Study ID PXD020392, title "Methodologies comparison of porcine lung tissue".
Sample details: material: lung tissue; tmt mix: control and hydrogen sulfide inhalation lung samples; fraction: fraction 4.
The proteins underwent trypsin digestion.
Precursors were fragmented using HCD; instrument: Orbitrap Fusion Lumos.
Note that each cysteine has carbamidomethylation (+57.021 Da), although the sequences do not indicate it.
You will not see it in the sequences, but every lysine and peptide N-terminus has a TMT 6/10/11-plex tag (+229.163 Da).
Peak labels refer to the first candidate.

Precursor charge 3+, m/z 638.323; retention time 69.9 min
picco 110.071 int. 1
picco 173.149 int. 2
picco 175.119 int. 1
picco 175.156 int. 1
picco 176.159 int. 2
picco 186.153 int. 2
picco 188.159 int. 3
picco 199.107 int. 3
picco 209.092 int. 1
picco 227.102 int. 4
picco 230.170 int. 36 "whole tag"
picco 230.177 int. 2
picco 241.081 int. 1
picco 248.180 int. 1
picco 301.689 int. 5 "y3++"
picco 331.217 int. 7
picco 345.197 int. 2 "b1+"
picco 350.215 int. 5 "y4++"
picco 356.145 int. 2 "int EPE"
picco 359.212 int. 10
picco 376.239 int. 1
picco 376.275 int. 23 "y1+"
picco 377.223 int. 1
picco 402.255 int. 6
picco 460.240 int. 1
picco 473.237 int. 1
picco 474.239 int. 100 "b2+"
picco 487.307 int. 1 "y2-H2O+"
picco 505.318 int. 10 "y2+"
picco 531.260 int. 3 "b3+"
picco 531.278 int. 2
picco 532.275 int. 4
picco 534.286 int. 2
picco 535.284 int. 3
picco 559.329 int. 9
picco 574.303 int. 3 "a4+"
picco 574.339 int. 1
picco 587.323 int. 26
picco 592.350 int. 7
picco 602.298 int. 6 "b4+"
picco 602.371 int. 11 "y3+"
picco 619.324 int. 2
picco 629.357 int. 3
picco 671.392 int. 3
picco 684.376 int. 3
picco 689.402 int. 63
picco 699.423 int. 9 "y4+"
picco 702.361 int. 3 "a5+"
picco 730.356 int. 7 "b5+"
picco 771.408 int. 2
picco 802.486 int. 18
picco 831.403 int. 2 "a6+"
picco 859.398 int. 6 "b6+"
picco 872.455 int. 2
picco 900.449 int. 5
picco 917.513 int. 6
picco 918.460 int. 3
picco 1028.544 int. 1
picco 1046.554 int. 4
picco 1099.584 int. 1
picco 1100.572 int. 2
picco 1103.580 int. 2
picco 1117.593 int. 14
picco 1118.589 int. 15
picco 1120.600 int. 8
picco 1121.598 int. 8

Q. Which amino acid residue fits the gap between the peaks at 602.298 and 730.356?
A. A difference of 128.058 is observed; it matches glutamine (Q), residue mass 128.059.

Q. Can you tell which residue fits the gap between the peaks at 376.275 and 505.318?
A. Delta = 129.043; match: glutamate (E) (residue mass 129.043).

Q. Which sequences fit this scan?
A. DEGAQEPEEPPEK
Confidence in the match: confident
Could also be: -
Likely co-fragmented peptide: EDIPSEK (2+, m/z 638.36): 587.323 -> b3+ | 592.350 -> y3+ | 684.376 -> b4+ | 689.402 -> y4+ | 771.408 -> b5+ | 802.486 -> y5+ | 900.449 -> b6+ | 917.513 -> y6+